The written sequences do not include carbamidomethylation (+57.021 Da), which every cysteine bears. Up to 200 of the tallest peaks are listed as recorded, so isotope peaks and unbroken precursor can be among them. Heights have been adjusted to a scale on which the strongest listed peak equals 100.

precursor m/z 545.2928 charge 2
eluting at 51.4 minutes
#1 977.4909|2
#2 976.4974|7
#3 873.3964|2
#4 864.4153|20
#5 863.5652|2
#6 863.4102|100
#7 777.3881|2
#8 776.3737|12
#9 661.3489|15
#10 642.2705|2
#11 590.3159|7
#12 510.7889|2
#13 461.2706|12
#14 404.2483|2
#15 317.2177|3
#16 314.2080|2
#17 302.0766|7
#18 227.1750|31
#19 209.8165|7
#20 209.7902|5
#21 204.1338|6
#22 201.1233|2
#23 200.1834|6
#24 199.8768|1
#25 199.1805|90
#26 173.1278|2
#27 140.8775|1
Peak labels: 204.1338 is y2 | 317.2177 is y3 | 404.2483 is y4 | 461.2706 is y5 | 590.3159 is y6 | 661.3489 is y7 | 776.3737 is y8 | 863.4102 is y9 | 976.4974 is y10 | 227.1750 is b2 | 314.2080 is b3 | 199.1805 is a2 | 173.1278 is int LS-CO | 201.1233 is int LS | 200.1834 is a2 isotope | 864.4153 is y9 isotope
Shortlist: {"LLSDAEGSLGK": 0.99}
Mods: none | Molecular formula: C46H80N12O18 | Theoretical neutral mass: 1088.5714 Da | Precursor mass error: -0.3 ppm | Cleavages seen: 9 of 10 | Protein: 2-Cys peroxiredoxin (BSQ49_00585, A0A3Q8CER3) | Protein positions: 103-113 | Species: Liquorilactobacillus hordei | Precursor neutral mass: 1088.571 Da

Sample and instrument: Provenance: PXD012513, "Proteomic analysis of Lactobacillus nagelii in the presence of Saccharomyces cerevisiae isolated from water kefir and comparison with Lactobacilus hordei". Label-free proteomics of water kefir lactic acid bacteria (Lactobacillus nagelii and Lactobacillus hordei) grown alone or in co-culture with Saccharomyces cerevisiae, to predict metabolic exchange between bacteria and yeast. Cultures were grown in water kefir medium for 10 h in triplicate; this dataset holds a single-culture L. hordei run. Experimental condition: organism: Liquorilactobacillus hordei; strain: TMW 1.1822; material: whole culture cells; treatment: none (single culture); time: 10 hour; medium: water kefir medium. The enzyme used for digestion was trypsin. Measured on Q Exactive HF (HCD).